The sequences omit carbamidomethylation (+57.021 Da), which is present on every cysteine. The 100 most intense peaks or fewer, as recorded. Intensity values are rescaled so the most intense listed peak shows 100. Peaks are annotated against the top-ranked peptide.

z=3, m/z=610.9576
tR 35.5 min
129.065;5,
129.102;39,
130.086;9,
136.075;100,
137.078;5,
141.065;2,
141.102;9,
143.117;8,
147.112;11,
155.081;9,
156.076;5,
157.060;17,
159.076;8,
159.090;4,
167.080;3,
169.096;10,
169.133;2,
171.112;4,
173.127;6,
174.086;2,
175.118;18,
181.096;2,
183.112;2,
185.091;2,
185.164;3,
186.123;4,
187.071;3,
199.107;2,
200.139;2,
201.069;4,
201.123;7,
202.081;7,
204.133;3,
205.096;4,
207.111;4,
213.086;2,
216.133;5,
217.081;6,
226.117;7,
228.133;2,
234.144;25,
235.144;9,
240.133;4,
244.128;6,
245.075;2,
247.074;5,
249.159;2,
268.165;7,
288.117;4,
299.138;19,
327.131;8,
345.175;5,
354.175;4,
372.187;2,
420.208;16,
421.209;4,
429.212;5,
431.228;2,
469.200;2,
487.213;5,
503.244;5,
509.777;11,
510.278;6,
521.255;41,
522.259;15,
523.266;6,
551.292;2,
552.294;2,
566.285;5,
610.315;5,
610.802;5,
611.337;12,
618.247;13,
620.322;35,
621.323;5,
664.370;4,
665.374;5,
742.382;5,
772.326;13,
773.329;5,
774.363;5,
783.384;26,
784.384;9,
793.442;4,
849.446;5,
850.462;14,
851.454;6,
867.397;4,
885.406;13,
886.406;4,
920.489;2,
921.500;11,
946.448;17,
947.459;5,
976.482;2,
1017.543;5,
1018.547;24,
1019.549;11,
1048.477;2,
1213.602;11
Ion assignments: y1-18 129.102; y1-17 130.086; imm Y 136.075; imm Y M+1 137.078; internal TG-18 141.065; internal GI-28 143.117; y1 147.112; internal PG 155.081; internal TG 159.076; internal GI 171.112; internal VT-28 173.127; internal VT-18 183.112; internal GE 187.071; internal VT 201.123; y2-18 216.133; internal ES 217.081; internal QP 226.117; y2 234.144; internal DK 244.128; b2 247.074; internal PGI 268.165; internal TGE 288.117; internal YY-28 299.138; internal YY 327.131; y3-18 345.175; internal DKQ 372.187; y4 420.208; internal YVTG 421.209; internal PGIY 431.228; internal DDKQ 487.213; y5-18 503.244; y5 521.255; y5 M+1 522.259; y5 M+2 523.266; b5 618.247; y6 620.322; y6 M+1 621.323; b7 772.326; b7 M+1 773.329; y7 783.384; y7 M+1 784.384; b8-18 867.397; b8 885.406; b8 M+1 886.406; y8 946.448; y8 M+1 947.459; b9 1048.477; y11 1213.602
Leading candidate: MDDKQPGIYYVTGESK - confident
Modifications: none; Chemical formula: C80H123N19O28S; Calculated mass: 1829.8506 Da; Explained intensity: 65%; Bond coverage: 10 of 15; Protein match: Heat shock protein 90 (Q5DK78); Protein's organism: Phaeodactylum tricornutum

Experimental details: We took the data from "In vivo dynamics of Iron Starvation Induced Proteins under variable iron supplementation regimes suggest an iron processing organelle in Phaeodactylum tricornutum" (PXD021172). In terms of species, the sample is from Phaeodactylum tricornutum. Proteins were proteolysed with trypsin. Acquisition was done on Q Exactive Plus.